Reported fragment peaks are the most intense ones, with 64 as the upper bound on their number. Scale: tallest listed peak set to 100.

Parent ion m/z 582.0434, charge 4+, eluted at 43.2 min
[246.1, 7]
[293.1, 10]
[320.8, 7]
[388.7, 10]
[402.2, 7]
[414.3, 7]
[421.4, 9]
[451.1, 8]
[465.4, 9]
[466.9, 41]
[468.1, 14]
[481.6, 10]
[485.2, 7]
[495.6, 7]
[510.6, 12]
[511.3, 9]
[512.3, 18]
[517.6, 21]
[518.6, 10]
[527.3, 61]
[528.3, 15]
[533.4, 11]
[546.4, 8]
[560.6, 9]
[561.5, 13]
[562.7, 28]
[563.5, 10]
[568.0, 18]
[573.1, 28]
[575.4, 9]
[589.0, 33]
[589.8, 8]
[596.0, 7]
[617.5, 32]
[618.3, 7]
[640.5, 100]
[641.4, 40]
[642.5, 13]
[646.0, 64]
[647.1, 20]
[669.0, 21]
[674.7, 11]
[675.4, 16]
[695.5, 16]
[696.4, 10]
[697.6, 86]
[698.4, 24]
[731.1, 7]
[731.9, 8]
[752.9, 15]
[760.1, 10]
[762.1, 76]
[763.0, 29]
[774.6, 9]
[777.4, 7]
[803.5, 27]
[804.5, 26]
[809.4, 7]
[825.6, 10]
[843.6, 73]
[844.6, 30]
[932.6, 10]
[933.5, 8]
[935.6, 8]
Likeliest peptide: KLGDILYEGC[Carbamidomethyl]GVSRDEEGLSK
Probability: 99%
Alternatives: none in contention
Modifications: carbamidomethylation on C10
Mass error: +5.4 ppm
Bond coverage: 11 of 20
Measured neutral mass: 2324.144 Da
Order not fixed by the main ion series: K1-L2, G3-D4, V12-R14, D15-E16, E17-K21
Ions assigned:
[246.1, 7] [?]
[293.1, 10] [?]
[320.8, 7] [b6^2]
[388.7, 10] [?]
[402.2, 7] [b7^2]
[414.3, 7] [b4]
[421.4, 9] [?]
[451.1, 8] [?]
[465.4, 9] [?]
[466.9, 41] [b8^2]
[468.1, 14] [?]
[481.6, 10] [?]
[485.2, 7] [?]
[495.6, 7] [?]
[510.6, 12] [?]
[511.3, 9] [?]
[512.3, 18] [?]
[517.6, 21] [?]
[518.6, 10] [?]
[527.3, 61] [b5]
[528.3, 15] [b5 13C]
[533.4, 11] [y5]
[546.4, 8] [?]
[560.6, 9] [y10^2]
[561.5, 13] [?]
[562.7, 28] [?]
[563.5, 10] [?]
[568.0, 18] [?]
[573.1, 28] [?]
[575.4, 9] [b10^2]
[589.0, 33] [y11^2]
[589.8, 8] [?]
[596.0, 7] [?]
[617.5, 32] [?]
[618.3, 7] [?]
[640.5, 100] [b6]
[641.4, 40] [b6 13C]
[642.5, 13] [?]
[646.0, 64] [?]
[647.1, 20] [?]
[669.0, 21] [y12^2]
[674.7, 11] [?]
[675.4, 16] [?]
[695.5, 16] [y19^3]
[696.4, 10] [?]
[697.6, 86] [y13^2]
[698.4, 24] [?]
[731.1, 7] [?]
[731.9, 8] [?]
[752.9, 15] [?]
[760.1, 10] [?]
[762.1, 76] [y14^2]
[763.0, 29] [?]
[774.6, 9] [?]
[777.4, 7] [y7]
[803.5, 27] [b7]
[804.5, 26] [?]
[809.4, 7] [?]
[825.6, 10] [?]
[843.6, 73] [y15^2]
[844.6, 30] [?]
[932.6, 10] [b8]
[933.5, 8] [?]
[935.6, 8] [?]

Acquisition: The sample was taken from Cutibacterium granulosum DSM 20700. The digestion used trypsin. Data were collected with CID fragmentation on Orbitrap Fusion Lumos. Fragment tolerance: 0.5 m/z.